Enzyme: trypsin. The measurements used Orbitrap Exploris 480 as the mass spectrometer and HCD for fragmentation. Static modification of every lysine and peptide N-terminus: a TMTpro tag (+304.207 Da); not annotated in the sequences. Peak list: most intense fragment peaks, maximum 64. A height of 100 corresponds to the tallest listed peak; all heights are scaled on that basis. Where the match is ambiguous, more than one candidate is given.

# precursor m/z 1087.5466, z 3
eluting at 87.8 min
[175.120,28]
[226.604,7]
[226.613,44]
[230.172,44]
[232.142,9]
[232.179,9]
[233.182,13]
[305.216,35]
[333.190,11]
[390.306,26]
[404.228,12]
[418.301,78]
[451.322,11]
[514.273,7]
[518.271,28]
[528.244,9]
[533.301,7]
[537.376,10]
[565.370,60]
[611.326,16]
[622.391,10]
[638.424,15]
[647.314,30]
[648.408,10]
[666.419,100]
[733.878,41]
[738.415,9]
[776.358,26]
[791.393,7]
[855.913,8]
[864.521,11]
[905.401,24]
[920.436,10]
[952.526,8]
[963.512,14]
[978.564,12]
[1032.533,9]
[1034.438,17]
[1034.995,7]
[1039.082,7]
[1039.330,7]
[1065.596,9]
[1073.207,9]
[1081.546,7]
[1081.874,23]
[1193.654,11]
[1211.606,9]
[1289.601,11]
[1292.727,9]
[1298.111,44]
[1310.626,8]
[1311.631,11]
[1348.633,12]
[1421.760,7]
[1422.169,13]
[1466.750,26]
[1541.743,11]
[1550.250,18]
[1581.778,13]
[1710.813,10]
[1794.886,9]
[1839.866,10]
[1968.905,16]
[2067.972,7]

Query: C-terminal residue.
R (arginine).

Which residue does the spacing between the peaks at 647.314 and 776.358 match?
Subtraction gives 129.044, which matches the residue mass of glutamate (E) (129.043).

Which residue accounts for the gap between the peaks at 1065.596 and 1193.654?
The separation is 128.058, consistent with glutamine (Q) at residue mass 128.059.

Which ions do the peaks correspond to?
y1: 175.120
y2: 232.142
y3: 333.190
y4: 404.228
y5: 518.271
y6: 647.314
y7: 776.358
y8: 905.401
y9: 1034.438
y10: 1466.750
y10++: 733.878
y11: 1581.778
y11++: 791.393
y12: 1710.813
y12++: 855.913
y13: 1839.866
y13++: 920.436
y14: 1968.905
y15: 2067.972
y20++: 1298.111
y21++: 1348.633
y22++: 1422.169
b1: 418.301
b2: 565.370
b3: 666.419
b5: 864.521
b6: 978.564
b7: 1065.596
b8: 1193.654
b9: 1292.727
b10: 1421.760
b13: 1794.886
y20-NH3++: 1289.601
b3-H2O: 648.408
a1: 390.306
a2: 537.376
a3: 638.424
precursor-H2O+++: 1081.546
precursor-NH3+++: 1081.874
internal-PTNSQ: 528.244
intact tag: 305.216

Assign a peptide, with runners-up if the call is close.
LFTPTNSQVEEEDKEEEENATGR, probability 0.99

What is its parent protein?
Rab11 family-interacting protein 5 (Rab11fip5, Q6ZQ33), residues 919 to 941.

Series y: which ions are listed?
y1, y2, y3, y4, y5, y6, y7, y8, y9, y10, y11, y12, y13, y14, y15, y20, y21 and y22.

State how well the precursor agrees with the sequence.
Calc. m/z 1087.5399, error +6.2 ppm.